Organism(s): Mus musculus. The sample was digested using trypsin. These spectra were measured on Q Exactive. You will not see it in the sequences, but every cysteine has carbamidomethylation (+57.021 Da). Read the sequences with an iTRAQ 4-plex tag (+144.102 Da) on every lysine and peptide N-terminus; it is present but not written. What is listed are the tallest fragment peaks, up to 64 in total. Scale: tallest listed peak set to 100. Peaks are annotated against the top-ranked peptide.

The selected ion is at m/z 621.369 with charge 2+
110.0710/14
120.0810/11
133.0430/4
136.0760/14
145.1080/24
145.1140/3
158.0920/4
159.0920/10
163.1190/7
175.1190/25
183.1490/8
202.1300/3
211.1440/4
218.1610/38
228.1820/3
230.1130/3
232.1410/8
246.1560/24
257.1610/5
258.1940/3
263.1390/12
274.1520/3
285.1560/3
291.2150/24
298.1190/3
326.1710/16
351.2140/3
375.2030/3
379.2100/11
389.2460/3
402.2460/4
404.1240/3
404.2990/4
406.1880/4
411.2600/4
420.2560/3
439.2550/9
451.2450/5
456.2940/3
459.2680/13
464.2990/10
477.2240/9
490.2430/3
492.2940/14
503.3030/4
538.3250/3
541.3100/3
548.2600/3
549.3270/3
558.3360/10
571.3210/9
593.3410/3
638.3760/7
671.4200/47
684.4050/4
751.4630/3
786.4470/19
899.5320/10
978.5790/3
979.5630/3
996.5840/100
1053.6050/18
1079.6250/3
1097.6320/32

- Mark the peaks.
  tag ion at 145.1080, y1-NH3 at 158.0920, y1 at 175.1190, int PL-CO at 183.1490, int PL at 211.1440, a1 at 218.1610, b1 at 246.1560, y2-NH3 at 257.1610, int VGGA at 285.1560, int PLD at 326.1710, y4 at 402.2460, int PLDL at 439.2550, b3 at 456.2940, y5 at 459.2680, int PLDLV at 538.3250, y6-NH3 at 541.3100, y6 at 558.3360, b4 at 571.3210, y7 at 671.4200, b5 at 684.4050, y8 at 786.4470, y9 at 899.5320, y10-H2O at 978.5790, y10-NH3 at 979.5630, y10 at 996.5840

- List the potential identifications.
  1) TPLDLVGGAVR, probability 99%

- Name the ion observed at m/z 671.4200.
  m/z 671.4200 is identified as y7, representing the last 7 residues (LVGGAVR), charge 1+.

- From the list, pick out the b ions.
  b1, b3, b4 and b5.

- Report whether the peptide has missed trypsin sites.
  The peptide contains none.

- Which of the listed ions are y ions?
  y1, y4, y5, y6, y7, y8, y9 and y10.